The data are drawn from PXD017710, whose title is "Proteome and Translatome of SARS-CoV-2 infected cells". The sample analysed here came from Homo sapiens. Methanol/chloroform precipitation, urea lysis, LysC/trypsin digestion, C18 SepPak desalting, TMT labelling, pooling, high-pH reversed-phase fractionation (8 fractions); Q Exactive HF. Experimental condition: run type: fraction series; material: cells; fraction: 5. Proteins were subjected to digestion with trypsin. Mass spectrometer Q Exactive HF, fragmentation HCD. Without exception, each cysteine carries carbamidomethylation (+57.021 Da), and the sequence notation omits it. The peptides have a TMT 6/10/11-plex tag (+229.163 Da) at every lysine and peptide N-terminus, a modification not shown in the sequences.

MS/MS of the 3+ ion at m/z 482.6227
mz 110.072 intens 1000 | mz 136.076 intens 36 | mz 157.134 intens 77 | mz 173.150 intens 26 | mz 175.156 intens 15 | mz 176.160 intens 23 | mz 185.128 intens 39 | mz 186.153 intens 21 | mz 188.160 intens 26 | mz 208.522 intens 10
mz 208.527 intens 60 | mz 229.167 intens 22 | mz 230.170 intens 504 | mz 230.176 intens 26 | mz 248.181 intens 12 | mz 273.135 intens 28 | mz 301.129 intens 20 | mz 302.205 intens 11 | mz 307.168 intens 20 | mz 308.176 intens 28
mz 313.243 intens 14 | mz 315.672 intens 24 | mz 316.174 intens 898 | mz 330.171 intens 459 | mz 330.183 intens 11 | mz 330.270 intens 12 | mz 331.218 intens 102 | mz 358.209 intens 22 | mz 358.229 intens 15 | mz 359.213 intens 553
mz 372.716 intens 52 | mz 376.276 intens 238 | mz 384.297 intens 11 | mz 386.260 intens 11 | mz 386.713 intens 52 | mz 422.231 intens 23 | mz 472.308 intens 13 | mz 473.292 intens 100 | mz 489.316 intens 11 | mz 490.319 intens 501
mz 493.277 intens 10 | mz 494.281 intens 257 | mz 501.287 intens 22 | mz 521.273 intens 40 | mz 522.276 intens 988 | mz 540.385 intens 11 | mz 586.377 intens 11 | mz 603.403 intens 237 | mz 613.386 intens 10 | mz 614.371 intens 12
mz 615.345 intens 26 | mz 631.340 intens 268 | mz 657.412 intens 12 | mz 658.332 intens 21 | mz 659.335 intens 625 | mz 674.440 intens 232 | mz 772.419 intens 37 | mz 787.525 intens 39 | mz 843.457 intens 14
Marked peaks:
y1	376.276
y2	490.319
y3	603.403
y3++	302.205
y4	674.440
y5	787.525
b1	359.213
b2	522.276
b3	659.335
b3++	330.171
b4	772.419
b4++	386.713
b5	843.457
b5++	422.231
y2-H2O	472.308
y2-NH3	473.292
y3-NH3	586.377
y4-NH3	657.412
a1	331.218
a2	494.281
a3	631.340
LA-CO internal	157.134
LA internal	185.128
YH-CO internal	273.135
YH internal	301.129
Imm-H	110.072
Imm-Y	136.076
cleaved tag	230.170
Proposed peptide: EYHLAINK
ID confidence: 99%
Monoisotopic mass: 1444.8444 Da | Backbone bonds with an ion: 7 of 7 | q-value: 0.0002 | Source protein: Galactose mutarotase (GALM, Q96C23) | Observed mass: 1444.846 Da